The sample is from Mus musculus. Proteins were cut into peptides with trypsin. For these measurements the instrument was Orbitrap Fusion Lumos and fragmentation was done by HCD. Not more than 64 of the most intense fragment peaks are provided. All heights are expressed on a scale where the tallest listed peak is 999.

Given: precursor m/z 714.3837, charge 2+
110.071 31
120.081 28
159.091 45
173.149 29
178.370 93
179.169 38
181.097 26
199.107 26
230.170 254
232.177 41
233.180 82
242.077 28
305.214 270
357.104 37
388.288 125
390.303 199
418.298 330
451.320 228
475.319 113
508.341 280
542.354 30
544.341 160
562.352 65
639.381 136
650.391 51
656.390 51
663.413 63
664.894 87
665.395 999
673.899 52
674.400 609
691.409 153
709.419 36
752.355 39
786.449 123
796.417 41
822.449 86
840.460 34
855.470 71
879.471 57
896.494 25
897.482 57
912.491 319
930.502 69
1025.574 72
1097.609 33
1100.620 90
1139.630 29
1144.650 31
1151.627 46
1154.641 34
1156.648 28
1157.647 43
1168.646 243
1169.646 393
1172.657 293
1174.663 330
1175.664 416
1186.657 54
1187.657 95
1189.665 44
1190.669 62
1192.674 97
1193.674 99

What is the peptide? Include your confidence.
(+304.21)-IGS(+79.97)FMGK(+304.21)
How sure: 0.99

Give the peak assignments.
120.08 imm. F
305.21 tag ion
390.30 a1
418.30 b1
451.32 y1
475.32 b2
508.34 y2
544.34 b3-98
639.38 y3
665.40 parent-98^2
691.41 b4-98
786.45 y4
822.45 b5-98
855.47 y5-98
879.47 b6-98
912.49 y6-98

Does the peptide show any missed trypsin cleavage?
Zero missed sites.

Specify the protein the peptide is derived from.
Uroplakin-3b (Upk3b, Q80YF6), residues 238 to 244.

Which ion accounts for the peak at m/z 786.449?
m/z 786.449 is labelled y4, which refers to the last 4 residues (FMGK), charge 1+.

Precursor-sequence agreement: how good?
The calculated value is m/z 714.3843, and the resulting error is -0.9 ppm.